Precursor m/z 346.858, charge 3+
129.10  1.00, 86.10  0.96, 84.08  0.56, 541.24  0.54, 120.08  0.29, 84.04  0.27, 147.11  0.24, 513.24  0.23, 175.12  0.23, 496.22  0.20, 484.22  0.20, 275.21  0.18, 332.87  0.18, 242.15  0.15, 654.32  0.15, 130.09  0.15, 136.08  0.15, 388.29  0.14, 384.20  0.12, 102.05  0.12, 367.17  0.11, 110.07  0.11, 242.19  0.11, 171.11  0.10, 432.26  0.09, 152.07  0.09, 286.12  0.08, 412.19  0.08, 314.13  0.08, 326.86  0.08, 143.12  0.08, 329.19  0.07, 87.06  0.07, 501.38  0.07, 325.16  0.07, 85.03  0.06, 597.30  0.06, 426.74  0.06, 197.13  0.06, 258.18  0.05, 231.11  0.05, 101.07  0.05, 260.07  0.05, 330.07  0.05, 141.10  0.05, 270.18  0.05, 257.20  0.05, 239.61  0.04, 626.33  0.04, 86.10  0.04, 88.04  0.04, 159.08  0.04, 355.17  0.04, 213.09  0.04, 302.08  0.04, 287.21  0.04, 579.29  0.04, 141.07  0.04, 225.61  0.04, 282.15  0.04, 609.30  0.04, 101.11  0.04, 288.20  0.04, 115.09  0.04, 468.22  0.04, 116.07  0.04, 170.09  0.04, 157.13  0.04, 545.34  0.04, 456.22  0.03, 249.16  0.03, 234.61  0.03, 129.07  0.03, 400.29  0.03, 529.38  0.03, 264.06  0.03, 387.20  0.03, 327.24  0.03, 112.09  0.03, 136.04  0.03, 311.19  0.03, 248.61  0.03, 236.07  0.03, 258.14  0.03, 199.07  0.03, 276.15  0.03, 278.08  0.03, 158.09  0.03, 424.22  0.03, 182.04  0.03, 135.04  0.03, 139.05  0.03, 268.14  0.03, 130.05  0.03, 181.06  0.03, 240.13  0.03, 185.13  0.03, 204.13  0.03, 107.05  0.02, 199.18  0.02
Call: KNNT[+79.9663]ILKK [0.98]
Modified residues: phosphorylation on T4; Intensity explained: 37%; Bond coverage: 4 of 7; Observed mass: 1037.552 Da; Residues the ladder does not order: K1-T4
Interpreted peaks:
- 147.11: y1
- 275.21: y2
- 388.29: y3
- 501.38: y4
- 129.10: y1-H2O
- 130.09: y1-NH3
- 257.20: y2-H2O
- 258.18: y2-NH3
- 170.09: b3-H2O^2
- 101.11: a1
- 329.19: a3
- 84.08: immonium K-NH3
- 86.10: immonium L/I
- 87.06: immonium N

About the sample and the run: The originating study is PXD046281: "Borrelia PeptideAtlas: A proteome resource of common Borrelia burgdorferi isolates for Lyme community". Species of origin: Borreliella burgdorferi. The sample: run type: fraction series; strain: B31-5A4; extract: total proteome, high pH reversed-phase fractionation; fraction: fraction 3.